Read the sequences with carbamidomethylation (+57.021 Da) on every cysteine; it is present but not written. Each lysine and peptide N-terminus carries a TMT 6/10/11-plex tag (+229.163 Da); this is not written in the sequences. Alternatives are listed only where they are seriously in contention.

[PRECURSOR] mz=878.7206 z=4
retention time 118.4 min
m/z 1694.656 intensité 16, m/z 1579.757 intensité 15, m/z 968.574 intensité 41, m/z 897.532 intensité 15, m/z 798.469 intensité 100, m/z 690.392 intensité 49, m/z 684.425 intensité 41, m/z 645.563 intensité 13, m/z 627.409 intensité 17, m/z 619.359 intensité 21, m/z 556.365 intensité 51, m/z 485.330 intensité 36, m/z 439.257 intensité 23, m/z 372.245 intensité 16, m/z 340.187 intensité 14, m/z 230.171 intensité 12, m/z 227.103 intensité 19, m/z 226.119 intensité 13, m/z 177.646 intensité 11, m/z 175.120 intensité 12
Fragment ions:
175.120: y1 +R
619.359: y5
690.392: y6 +A
1579.757: y15
372.245: b2 +AA
485.330: b3 +L
556.365: b4 +A
627.409: b5 +A
684.425: b6 +G
798.469: b7 +N
897.532: b8 +V
968.574: b9 +A
227.103: PE internal
340.187: PEL internal
439.257: PELV internal
230.171: intact tag
First choice: AALAAGNVAPELVNSVIIGNVMQSSADAPYIAR
Chance of being right: 90%
Lower-ranked matches: nothing close
Elemental formula: C151[13C]4H256N41[15N]O48S
Monoisotopic mass: 3510.8707 Da
Precursor mass error: -5.0 ppm
Intensity explained: 90%
Bonds covered: 12 of 32
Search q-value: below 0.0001
Source protein: 3-ketoacyl-CoA thiolase, mitochondrial (acaa2, Q7ZVG1)
Neutral mass: 3510.853 Da

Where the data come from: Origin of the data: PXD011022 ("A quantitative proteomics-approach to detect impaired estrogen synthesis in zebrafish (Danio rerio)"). Species of origin: Danio rerio. Conditions of this sample: material: testis; time: 21 days exposure. The protein sample was treated with trypsin for digestion. Instrument for these spectra: Q Exactive.